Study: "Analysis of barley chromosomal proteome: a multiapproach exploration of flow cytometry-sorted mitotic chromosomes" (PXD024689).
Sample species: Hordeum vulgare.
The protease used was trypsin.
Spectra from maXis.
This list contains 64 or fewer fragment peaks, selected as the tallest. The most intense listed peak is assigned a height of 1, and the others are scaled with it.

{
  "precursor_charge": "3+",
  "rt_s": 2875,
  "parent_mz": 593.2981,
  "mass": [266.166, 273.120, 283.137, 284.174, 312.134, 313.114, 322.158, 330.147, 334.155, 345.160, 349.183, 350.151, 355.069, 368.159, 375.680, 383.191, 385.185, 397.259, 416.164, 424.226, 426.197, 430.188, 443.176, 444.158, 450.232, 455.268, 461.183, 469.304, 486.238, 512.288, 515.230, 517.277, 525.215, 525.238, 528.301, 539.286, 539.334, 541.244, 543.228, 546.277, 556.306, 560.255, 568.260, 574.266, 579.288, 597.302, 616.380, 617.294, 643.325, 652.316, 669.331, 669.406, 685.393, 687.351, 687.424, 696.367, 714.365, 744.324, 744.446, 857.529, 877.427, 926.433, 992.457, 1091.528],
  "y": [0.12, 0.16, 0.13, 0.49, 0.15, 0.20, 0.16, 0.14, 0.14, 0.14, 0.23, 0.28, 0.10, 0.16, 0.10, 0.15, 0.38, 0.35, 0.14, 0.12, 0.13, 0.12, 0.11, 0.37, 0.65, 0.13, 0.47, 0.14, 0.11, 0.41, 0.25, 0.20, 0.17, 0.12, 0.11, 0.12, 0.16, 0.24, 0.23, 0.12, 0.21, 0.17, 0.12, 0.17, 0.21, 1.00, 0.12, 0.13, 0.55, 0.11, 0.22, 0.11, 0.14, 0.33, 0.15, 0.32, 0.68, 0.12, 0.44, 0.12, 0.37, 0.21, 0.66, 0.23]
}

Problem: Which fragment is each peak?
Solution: int GTN = 273.12 | y2 = 284.17 | int NMV = 345.16 | y3 = 397.26 | y4 = 512.29 | b6-NH3 = 539.29 | b6 = 556.31 | y5 = 643.33 | b7 = 687.35 | y6 = 714.37 | y7 = 877.43 | y8 = 992.46 | y9 = 1091.53

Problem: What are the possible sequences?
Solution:
1. LLGGTNMVDYAMDIHK, 0.99

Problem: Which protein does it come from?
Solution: Eukaryotic translation initiation factor 3 subunit E (LOC123399314, A0A8I7BES8), residues 87 to 102.

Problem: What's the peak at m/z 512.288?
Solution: The ion observed at m/z 512.288 is y4. It represents the last 4 residues (DIHK), charge 1+.

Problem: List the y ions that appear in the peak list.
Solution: y2, y3, y4, y5, y6, y7, y8 and y9.

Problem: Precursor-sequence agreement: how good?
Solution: The theoretical value, m/z 593.2919, yields a relative error of +10.4 ppm.